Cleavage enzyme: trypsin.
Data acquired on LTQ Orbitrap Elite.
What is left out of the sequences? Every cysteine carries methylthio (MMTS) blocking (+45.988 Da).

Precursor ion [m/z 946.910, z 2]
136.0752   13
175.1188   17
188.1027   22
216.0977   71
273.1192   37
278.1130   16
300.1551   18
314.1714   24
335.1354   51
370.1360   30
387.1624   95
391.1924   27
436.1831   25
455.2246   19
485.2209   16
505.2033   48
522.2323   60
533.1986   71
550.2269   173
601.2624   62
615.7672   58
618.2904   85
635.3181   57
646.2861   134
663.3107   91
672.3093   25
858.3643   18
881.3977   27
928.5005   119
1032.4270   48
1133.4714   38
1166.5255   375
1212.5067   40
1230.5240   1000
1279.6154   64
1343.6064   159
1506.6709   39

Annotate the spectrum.
175.1188 = y1 +R; 485.2209 = y3 +YM(ox); 858.3643 = y6 +NMQ; 1032.4270 = y8 +SS; 1133.4714 = y9 +T; 1230.5240 = y10 +P; 615.7672 = y10^2; 1343.6064 = y11 +L; 672.3093 = y11^2; 1506.6709 = y12 +Y; 216.0977 = b2 +NT; 273.1192 = b3 +G; 387.1624 = b4 +N; 550.2269 = b5 +Y; 663.3107 = b6 +L; 881.3977 = y7-CH4SO; 1166.5255 = y10-CH4SO; 1212.5067 = y10-H2O; 1279.6154 = y11-CH4SO; 370.1360 = b4-NH3; 533.1986 = b5-NH3; 646.2861 = b6-NH3; 188.1027 = a2; 522.2323 = a5; 635.3181 = a6; 278.1130 = int NY; 335.1354 = int GNY; 436.1831 = int TGNY; 136.0752 = Imm-Y

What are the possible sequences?
NTGNYLPTSSNMQYM(ox)R
Confidence in the match: 85%
Could also be: NTGNYLPTSSNM(ox)QYMR - 5%
Positional isomers that this scan does not fully resolve.

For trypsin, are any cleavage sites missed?
No missed cleavages.

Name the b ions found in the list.
b2, b3, b4, b5 and b6.

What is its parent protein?
Venom allergen/ancylostoma secreted protein-like 1 isoform 2 (G4XWW4), residues 316 to 331.